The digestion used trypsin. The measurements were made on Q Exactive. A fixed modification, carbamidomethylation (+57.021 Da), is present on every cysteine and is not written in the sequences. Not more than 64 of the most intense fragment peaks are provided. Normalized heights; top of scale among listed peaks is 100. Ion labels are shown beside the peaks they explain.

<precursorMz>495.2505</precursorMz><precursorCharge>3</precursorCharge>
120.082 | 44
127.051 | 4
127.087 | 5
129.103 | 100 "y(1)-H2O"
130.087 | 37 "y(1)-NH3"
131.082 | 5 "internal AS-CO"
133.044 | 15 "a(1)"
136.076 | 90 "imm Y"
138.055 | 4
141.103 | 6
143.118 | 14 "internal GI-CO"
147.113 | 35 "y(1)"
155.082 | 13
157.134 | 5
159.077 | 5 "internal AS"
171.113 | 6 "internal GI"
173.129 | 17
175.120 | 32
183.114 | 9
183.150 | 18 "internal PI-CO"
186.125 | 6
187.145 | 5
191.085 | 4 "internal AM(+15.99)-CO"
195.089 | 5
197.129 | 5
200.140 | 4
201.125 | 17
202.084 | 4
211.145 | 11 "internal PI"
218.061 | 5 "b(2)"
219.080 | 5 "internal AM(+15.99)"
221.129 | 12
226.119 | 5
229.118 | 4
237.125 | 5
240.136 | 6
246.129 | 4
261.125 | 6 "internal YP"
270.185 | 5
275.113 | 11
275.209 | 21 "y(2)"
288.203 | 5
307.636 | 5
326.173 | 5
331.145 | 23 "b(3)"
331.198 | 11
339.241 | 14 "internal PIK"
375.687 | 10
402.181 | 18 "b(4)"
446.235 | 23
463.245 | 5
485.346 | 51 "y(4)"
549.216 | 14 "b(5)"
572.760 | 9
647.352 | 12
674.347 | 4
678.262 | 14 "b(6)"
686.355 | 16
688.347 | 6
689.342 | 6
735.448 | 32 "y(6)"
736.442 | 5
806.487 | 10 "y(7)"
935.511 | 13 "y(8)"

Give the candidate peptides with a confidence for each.
CGIAM(+15.99)EASYPIKK
Probability: 99%
Other candidates: none found

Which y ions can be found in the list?
y1, y2, y4, y6, y7 and y8.

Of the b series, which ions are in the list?
b2, b3, b4, b5 and b6.